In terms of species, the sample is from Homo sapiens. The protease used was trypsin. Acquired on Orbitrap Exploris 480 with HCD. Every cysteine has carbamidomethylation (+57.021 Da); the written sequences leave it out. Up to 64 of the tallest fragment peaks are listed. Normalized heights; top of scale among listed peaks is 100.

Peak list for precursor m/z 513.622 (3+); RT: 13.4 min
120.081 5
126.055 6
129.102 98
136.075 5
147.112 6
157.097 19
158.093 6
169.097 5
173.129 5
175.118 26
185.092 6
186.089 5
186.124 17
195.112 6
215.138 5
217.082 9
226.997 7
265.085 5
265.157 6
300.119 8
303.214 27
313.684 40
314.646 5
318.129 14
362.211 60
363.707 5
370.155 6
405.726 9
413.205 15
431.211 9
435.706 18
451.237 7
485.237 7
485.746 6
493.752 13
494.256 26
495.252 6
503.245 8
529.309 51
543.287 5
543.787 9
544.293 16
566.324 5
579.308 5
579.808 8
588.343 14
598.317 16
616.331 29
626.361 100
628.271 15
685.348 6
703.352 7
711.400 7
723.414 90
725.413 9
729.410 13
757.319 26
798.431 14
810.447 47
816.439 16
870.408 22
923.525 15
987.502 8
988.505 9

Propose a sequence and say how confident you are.
GKSETILSPPPEKR
Certainty: near certain, 99%

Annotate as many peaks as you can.
157.10 (SP-CO internal) | 158.09 (y1-NH3) | 169.10 (b2-NH3) | 175.12 (y1) | 185.09 (SP internal) | 186.12 (b2) | 195.11 (PP internal) | 215.14 (TI internal) | 217.08 (SE internal) | 265.16 (y4^2) | 300.12 (SET-H2O internal) | 303.21 (y2) | 313.68 (y5^2) | 318.13 (SET internal) | 362.21 (y6^2) | 405.73 (y7^2) | 431.21 (SETI internal) | 485.24 (b5-H2O) | 503.25 (b5) | 529.31 (y4) | 598.32 (b6-H2O) | 616.33 (b6) | 626.36 (y5) | 711.40 (b7-H2O) | 723.41 (y6) | 729.41 (b7) | 798.43 (b8-H2O) | 810.45 (y7) | 816.44 (b8) | 923.53 (y8)